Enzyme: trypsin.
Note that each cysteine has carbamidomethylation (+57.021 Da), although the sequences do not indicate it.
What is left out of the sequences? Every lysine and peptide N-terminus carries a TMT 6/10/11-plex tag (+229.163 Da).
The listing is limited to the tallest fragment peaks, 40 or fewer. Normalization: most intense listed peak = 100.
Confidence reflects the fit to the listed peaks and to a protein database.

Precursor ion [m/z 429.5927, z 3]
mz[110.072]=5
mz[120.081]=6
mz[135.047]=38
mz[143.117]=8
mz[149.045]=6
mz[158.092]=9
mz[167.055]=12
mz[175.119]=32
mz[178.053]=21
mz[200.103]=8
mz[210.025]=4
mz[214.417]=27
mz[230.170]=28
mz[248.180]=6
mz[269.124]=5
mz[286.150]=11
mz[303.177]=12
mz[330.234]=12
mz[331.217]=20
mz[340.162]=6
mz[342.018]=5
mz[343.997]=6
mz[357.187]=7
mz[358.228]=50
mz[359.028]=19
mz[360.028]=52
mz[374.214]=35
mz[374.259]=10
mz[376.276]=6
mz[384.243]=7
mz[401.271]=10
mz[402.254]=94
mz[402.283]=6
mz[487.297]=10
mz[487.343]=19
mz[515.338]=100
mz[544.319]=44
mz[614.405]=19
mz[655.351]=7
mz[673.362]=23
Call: TAIVEGLAQR [secure]
Modified residues: only the fixed ones; Monoisotopic mass: 1285.7557 Da; Intensity explained: 62%; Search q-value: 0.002; Neutral mass: 1285.756 Da; Stretches of unproven order: none
Assigned peaks:
515.34,b3
402.25,b2
544.32,y5
374.21,y3
175.12,y1
230.17,intact tag
673.36,y6
331.22,b1
487.34,a3
614.41,b4
303.18,y2
286.15,y2-NH3
487.30,y4
374.26,a2
158.09,y1-NH3
200.10,AQ internal
655.35,y6-H2O
384.24,b2-H2O
357.19,y3-NH3